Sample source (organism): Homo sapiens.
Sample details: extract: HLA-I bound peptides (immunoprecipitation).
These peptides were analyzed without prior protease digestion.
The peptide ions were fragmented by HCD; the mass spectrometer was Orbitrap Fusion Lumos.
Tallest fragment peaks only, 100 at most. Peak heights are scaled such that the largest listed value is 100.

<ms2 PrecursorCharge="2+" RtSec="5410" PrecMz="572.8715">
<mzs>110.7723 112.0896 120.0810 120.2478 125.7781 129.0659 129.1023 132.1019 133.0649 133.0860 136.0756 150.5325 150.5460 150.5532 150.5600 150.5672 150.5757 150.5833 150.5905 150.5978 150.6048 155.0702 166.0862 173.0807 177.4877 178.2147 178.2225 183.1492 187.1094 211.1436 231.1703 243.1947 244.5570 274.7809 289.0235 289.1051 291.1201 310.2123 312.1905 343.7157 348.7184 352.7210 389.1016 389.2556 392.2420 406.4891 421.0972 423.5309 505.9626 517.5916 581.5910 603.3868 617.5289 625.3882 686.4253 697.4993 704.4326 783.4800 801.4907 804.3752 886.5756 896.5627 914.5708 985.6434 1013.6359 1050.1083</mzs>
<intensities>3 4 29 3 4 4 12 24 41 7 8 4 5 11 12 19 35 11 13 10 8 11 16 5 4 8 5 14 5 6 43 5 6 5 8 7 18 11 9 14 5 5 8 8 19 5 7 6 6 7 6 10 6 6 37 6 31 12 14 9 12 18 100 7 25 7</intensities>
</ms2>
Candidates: {"KFLTITPIVL": "99%"}
Precursor error: +1.5 ppm | Explained intensity: 53% | Cleavages seen: 6 of 9 | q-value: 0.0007 | From protein: ORM1-like protein 3 (ORMDL3, Q8N138) | Stretches of unproven order: K1-L3, T4-I5
Annotation:
| m/z | ion |
|---|---|
| 132.1019 | y1 |
| 231.1703 | y2 |
| 389.2556 | b3 |
| 603.3868 | b5 |
| 704.4326 | b6 |
| 352.7210 | b6^2+ |
| 801.4907 | b7 |
| 914.5708 | b8 |
| 1013.6359 | b9 |
| 686.4253 | b6-H2O |
| 343.7157 | b6-H2O^2+ |
| 783.4800 | b7-H2O |
| 392.2420 | b7-H2O^2+ |
| 896.5627 | b8-H2O |
| 886.5756 | a8 |
| 985.6434 | a9 |
| 183.1492 | internal PI-CO |
| 211.1436 | internal PI |
| 310.2123 | internal PIV |
| 312.1905 | internal ITP |
| 120.0810 | imm F |